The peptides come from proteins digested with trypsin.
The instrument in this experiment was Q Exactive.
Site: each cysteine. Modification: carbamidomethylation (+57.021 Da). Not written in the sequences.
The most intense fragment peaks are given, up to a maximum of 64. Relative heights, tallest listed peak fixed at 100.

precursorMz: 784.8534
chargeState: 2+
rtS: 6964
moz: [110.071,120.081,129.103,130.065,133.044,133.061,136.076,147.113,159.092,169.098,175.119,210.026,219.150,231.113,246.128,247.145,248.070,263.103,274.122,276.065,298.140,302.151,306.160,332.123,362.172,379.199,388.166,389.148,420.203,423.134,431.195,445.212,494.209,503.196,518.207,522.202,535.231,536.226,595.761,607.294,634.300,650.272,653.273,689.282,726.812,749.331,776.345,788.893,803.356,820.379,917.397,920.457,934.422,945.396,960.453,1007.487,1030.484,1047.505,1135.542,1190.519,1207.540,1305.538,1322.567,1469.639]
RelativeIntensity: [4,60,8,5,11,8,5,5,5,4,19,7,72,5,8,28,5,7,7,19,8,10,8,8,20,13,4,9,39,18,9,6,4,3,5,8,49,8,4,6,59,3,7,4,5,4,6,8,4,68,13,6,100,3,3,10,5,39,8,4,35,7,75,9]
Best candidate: VFDCLNWVDNMR
Estimated probability: 0.99
Alternative assignments: nothing close
Mods: only the fixed ones
Theoretical neutral mass: 1567.6912 Da
Share of listed intensity explained: 84%
Backbone bonds with an ion: 11 of 11
Measured neutral mass: 1567.692 Da
Order not fixed by the main ion series: none
Fragment matches:
175.119 → y1
306.160 → y2
420.203 → y3
535.231 → y4
634.300 → y5
820.379 → y6
934.422 → y7
1047.505 → y8
1207.540 → y9
1322.567 → y10
1469.639 → y11
247.145 → b2
362.172 → b3
522.202 → b4
749.331 → b6
518.207 → y4-NH3
803.356 → y6-NH3
1030.484 → y8-NH3
1190.519 → y9-NH3
595.761 → y9-NH3²⁺
1305.538 → y10-NH3
653.273 → y10-NH3²⁺
726.812 → y11-NH3²⁺
917.397 → b7-H2O
219.150 → a2
494.209 → a4
776.345 → precursor-NH3²⁺
246.128 → int. CL-CO
248.070 → int. DC-CO
263.103 → int. FD
274.122 → int. CL
276.065 → int. DC
388.166 → int. CLN
389.148 → int. DCL
423.134 → int. FDC
503.196 → int. DCLN
120.081 → imm(F)
133.044 → imm(C(cam))
159.092 → imm(W)